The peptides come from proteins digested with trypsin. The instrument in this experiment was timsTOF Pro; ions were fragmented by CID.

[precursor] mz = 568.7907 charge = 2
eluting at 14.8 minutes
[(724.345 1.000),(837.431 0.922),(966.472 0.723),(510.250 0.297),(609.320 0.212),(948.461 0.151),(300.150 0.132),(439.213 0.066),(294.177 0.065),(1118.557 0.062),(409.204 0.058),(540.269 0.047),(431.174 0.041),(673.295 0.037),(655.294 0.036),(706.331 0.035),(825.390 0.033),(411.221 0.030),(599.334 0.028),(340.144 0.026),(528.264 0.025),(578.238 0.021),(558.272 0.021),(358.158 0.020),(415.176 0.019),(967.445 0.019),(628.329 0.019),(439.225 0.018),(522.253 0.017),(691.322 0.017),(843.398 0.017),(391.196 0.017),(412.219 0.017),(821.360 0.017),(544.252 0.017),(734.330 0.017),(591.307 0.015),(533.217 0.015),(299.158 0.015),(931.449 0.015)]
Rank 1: GLEIDVTDFK
Probability correct: 99%
Mods: none
Share of listed intensity explained: 86%
Bonds covered: 7 of 9
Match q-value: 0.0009
Identified fragments: 294.177 y2 | 409.204 y3 | 510.250 y4 | 609.320 y5 | 724.345 y6 | 837.431 y7 | 966.472 y8 | 300.150 b3 | 528.264 b5 | 843.398 b8 | 391.196 y3-H2O | 591.307 y5-H2O | 706.331 y6-H2O | 948.461 y8-H2O | 825.390 b8-H2O | 358.158 EID internal | 431.174 DVTD internal